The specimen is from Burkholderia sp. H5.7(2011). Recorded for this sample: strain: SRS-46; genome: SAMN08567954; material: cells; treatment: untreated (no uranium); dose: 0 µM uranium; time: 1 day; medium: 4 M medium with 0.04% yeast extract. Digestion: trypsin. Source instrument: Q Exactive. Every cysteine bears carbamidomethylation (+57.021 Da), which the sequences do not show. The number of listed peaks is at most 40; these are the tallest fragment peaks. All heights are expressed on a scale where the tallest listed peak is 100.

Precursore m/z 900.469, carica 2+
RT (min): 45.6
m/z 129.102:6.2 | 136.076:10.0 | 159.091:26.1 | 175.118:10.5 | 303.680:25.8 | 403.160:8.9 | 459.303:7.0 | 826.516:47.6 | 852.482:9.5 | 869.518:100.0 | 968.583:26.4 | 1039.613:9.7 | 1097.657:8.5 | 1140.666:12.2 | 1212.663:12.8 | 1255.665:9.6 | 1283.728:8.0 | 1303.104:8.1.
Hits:
1. WTDAADTAVPLAELK(+43.01)R [low]
Assigned peaks: y7 at 869.518 | y8 at 968.583 | immonium W at 159.091 | y10 at 1140.666 | y1 at 175.118 | y9 at 1039.613 | y7-NH3 at 852.482 | b3 at 403.160 | y3 at 459.303